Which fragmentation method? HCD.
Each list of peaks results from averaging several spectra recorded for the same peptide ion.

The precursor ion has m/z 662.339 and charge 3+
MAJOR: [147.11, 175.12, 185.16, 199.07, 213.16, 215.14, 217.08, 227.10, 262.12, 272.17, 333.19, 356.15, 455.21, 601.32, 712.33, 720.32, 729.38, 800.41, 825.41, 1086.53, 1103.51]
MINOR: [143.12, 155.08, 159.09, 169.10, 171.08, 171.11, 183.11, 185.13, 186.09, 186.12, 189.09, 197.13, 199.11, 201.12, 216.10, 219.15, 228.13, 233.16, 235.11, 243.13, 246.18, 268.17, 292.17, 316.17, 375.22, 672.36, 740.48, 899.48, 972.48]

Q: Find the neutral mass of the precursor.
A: Subtract 1.00728 from the m/z and multiply the result by 3: 1983.995 Da.

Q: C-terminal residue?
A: The residue is lysine (K).

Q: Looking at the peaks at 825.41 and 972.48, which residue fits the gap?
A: The step is 147.07; phenylalanine (F) has residue mass 147.07 and matches it.

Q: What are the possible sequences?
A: YKADSFIFNVAGAPEEVK (99%)

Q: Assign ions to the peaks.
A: 147.11 -> y1, 228.13 -> int VAG, 246.18 -> y2, 292.17 -> b2, 356.15 -> int PEE, 375.22 -> y3, 455.21 -> int PEEV, 601.32 -> y5, 672.36 -> y6, 712.33 -> b6, 729.38 -> y7, 800.41 -> y8, 825.41 -> b7, 899.48 -> y9, 972.48 -> b8, 1086.53 -> b9

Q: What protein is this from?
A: Phosphoglycerol transferase I (mdoB, P39401), residues 624 to 641.

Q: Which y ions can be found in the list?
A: y1, y2, y3, y5, y6, y7, y8 and y9.

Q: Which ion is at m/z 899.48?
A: m/z 899.48 corresponds to y9, i.e. the last 9 residues (VAGAPEEVK), charge 1+.